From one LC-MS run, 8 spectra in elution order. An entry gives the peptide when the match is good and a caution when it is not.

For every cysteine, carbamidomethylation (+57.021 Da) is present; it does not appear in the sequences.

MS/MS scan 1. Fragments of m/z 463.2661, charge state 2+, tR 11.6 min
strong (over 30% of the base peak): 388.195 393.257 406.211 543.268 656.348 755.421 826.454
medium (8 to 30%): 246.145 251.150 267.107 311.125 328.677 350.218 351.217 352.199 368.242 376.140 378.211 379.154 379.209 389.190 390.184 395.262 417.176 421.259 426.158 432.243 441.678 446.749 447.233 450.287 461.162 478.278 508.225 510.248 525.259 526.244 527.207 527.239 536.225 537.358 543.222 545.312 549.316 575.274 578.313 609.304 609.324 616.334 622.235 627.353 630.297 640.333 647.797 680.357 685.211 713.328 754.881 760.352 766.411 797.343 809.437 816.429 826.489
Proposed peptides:
#1 VAVIHQMK (0.99)
Chemical formula: C41H72N12O10S
Precursor mass error: -4.2 ppm
Protein's organism: Homo sapiens
Explained peaks:
328.677: y5^2
350.218: internal-VIH
378.211: y6^2
379.209: internal-IHQ
388.195: y3-18
389.190: y3-17
406.211: y3
510.248: internal-IHQM
525.259: y4-18
526.244: y4-17
543.268: y4
656.348: y5
755.421: y6
809.437: y7-17
826.454: y7

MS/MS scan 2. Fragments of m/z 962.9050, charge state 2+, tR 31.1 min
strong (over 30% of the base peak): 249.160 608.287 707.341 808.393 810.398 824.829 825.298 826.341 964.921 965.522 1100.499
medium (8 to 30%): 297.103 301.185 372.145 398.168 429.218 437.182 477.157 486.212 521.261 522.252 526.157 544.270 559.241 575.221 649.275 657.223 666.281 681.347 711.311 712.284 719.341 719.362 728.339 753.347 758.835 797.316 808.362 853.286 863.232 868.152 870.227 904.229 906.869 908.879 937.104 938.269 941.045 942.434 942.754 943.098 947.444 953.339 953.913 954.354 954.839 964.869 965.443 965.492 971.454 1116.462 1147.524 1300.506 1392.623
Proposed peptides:
#1 IYCSDGEEYTVSSCVR (0.90)
Chemical formula: C79H121N21O31S2
Precursor mass error: -1.3 ppm
Protein's organism: Homo sapiens
Explained peaks:
249.160: a2
437.182: b3
526.157: internal-YCSD
608.287: y5
707.341: y6
808.393: y7
824.829: y14^2
825.298: b7
954.354: b8
971.454: y8
1100.499: y9

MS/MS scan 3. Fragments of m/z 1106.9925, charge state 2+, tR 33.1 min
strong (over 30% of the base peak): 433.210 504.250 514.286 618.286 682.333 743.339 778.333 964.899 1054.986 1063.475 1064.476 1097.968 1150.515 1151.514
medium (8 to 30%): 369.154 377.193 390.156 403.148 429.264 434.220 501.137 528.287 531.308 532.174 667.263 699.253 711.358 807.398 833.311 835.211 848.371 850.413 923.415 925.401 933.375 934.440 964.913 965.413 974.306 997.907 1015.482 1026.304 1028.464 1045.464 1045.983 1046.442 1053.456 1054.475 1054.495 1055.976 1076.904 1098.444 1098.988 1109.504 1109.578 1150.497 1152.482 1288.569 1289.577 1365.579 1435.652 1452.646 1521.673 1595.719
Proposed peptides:
#1 SVVIDCSSSQPQFCNAGSNR (0.99)
Chemical formula: C88H141N29O34S2
Precursor mass error: +3.0 ppm
Protein's organism: Homo sapiens
Explained peaks:
433.210: y4
504.250: y5
514.286: b5
618.286: y6
743.339: b7-18
778.333: y7
848.371: b8
925.401: y8
1045.464: b10-18
1046.442: b10-17
1053.456: y9
1054.475: y19-18^2
1063.475: b10
1064.476: b10 isotope
1097.968: prec-18^2
1150.497: y10
1288.569: b12
1289.577: b12 isotope
1365.579: y12
1435.652: b13
1452.646: y13
1521.673: y14-18

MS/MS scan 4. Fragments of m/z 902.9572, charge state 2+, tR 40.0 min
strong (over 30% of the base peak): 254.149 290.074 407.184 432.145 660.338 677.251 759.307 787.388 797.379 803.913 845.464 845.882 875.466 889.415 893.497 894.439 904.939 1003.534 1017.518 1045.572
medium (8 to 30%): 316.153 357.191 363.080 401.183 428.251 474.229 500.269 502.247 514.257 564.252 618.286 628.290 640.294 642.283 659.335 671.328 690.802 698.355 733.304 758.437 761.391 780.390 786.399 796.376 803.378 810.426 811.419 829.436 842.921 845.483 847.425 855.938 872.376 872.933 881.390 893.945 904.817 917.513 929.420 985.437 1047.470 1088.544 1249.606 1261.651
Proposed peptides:
#1 LVNTQDMSASQVDVAVK (0.90)
Chemical formula: C75H129N21O28S
Precursor mass error: -2.1 ppm
Protein's organism: Homo sapiens
Explained peaks:
428.251: b4
671.328: b6
758.437: y7
845.464: y8
872.376: b8-17
889.415: b8
893.945: prec-18^2
894.439: prec-17^2
1003.534: y10
1047.470: b10
1249.606: y12

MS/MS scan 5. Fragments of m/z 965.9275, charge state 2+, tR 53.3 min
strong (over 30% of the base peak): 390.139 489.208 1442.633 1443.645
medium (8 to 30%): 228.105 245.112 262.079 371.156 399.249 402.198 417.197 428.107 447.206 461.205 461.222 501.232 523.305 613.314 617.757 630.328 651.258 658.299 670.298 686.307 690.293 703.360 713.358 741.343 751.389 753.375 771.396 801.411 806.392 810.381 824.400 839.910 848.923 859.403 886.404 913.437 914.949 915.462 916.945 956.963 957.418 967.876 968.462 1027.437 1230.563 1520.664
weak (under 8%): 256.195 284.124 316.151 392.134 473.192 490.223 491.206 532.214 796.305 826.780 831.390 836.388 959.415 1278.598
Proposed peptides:
#1 TCQVPDSMTSAACFSLR (0.90)
Chemical formula: C78H127N23O28S3
Precursor mass error: +1.1 ppm
Protein's organism: Homo sapiens
Explained peaks:
262.079: b2
390.139: b3
489.208: b4
753.375: y6
806.392: y7-18
824.400: y7
957.418: prec-17^2
1230.563: y11
1442.633: y13
1443.645: y13 isotope

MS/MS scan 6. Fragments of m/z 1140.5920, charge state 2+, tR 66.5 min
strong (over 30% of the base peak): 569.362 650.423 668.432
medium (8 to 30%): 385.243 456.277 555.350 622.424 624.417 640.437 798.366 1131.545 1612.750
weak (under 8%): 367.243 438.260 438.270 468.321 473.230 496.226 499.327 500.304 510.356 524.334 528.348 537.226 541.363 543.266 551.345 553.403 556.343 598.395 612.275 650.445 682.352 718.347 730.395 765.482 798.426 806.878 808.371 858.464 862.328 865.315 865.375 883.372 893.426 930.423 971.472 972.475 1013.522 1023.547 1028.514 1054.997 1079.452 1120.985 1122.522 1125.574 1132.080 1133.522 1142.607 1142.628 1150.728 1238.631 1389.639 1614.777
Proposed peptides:
#1 LLLSAAVPAGQTYVDAGYEVDK (0.60)
Explained peaks:
385.243: internal-LLSA
473.230: y4-17
551.345: b6-18
569.362: b6
640.437: a7
650.423: b7-18
668.432: b7
765.482: b8
798.366: y15-17^2
806.878: y15^2
1132.080: prec-17^2
1612.750: y15

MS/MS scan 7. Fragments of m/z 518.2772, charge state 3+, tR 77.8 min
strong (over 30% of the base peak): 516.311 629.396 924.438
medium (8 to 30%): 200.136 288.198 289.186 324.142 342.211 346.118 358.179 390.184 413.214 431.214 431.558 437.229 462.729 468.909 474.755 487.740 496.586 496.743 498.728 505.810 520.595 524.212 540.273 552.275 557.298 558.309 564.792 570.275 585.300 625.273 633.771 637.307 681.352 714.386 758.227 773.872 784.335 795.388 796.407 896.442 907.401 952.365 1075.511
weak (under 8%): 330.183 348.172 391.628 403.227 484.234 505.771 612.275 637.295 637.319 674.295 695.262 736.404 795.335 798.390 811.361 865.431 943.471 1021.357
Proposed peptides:
#1 LWHIMNEILDLR (0.99)
Chemical formula: C71H113N19O18S
Precursor mass error: -8.6 ppm
Protein's organism: Homo sapiens
Explained peaks:
288.198: y2
403.227: y3
437.229: b3
462.729: b7^2
516.311: y4
629.396: y5
681.352: b5
795.388: b6
896.442: a7
907.401: b7-17
924.438: b7

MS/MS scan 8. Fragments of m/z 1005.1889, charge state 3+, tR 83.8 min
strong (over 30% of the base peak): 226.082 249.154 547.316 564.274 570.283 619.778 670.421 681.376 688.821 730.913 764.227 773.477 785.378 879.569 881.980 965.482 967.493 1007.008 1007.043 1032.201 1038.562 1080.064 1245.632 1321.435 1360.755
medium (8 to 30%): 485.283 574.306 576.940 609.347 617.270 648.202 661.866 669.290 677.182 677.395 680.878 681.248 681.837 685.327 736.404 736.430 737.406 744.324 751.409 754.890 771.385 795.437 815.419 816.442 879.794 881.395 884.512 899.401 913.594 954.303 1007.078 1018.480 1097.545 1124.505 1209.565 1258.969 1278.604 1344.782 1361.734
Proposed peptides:
#1 NLAVNPQGGNTGMVGGSVPVFDEIILSTAR (0.60)
Explained peaks:
547.316: y5
574.306: y10-17^2
609.347: b6
680.878: y12^2
681.376: y12^2 isotope
737.406: b7
773.477: y7
884.512: y8-18
965.482: b10
1360.755: y12

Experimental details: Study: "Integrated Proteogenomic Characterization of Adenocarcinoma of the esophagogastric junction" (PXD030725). The sample was sourced from Homo sapiens. Sample details: material: esophagogastric junction tissue. Digestion: trypsin. Acquisition was done on autoflex.